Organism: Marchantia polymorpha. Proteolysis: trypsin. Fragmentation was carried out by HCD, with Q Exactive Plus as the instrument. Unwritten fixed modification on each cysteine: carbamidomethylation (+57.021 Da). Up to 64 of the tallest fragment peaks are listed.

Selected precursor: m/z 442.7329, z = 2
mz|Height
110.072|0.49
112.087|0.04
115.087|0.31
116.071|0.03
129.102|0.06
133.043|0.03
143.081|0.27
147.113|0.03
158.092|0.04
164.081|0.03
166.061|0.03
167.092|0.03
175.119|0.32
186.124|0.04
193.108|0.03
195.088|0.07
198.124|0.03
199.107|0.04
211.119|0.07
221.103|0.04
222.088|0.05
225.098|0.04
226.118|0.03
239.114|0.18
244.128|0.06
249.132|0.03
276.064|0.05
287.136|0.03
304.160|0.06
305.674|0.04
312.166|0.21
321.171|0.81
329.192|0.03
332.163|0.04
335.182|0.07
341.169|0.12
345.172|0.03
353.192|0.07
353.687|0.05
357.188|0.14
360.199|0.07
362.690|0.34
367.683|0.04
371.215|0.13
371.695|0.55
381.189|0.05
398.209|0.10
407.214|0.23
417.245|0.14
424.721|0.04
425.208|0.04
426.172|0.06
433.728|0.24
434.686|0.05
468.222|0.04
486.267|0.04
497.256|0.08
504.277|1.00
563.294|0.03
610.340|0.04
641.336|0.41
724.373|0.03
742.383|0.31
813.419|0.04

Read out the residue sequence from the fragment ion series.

Converting the precursor at m/z 442.7329 (2+) to neutral mass gives 883.451 Da.

y ions in order from the C-terminus, measured from water plus a proton (19.018):
y1 175.119: +156.101 = R
y2 304.160: +129.041 = E
y3 417.245: +113.085 = L/I
y4 504.277: +87.032 = S
y5 641.336: +137.059 = H
y6 742.383: +101.047 = T
y7 813.419: +71.036 = A
From the last y ion up to MH+: 71.04 = A

b fragments, read from the N-terminus, starting with one proton (1.007):
b2 143.081: +142.074 = maybe A + A
b3 244.128: +101.047 = T
b4 381.189: +137.061 = H
b5 468.222: +87.033 = S
The gap from the last b ion to the whole peptide (MH+, less water) is 398.23, which corresponds to unidentified residues

matched_peptide = AATHSIER; calculated_mass = 883.451 Da. The steps do not tell L from I, so the letters chosen there are not shown by the ladders.

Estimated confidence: 99%
Marked peaks: 110.07 is imm H, 112.09 is imm R-NH3, 115.09 is a2, 143.08 is b2, 158.09 is y1-NH3, 175.12 is y1, 211.12 is int. TH-CO, 221.10 is int. TH-H2O, 225.10 is int. HS, 226.12 is b3-H2O, 239.11 is int. TH, 244.13 is b3, 287.14 is y2-NH3, 304.16 is y2, 312.17 is y5-H2O²⁺, 321.17 is y5²⁺, 353.19 is a4, 362.69 is y6-H2O²⁺, 371.70 is y6²⁺, 381.19 is b4, 398.21 is y7-H2O²⁺, 407.21 is y7²⁺, 417.25 is y3, 433.73 is precursor-H2O²⁺, 468.22 is b5, 486.27 is y4-H2O, 504.28 is y4, 563.29 is b6-H2O, 641.34 is y5, 724.37 is y6-H2O, 742.38 is y6, 813.42 is y7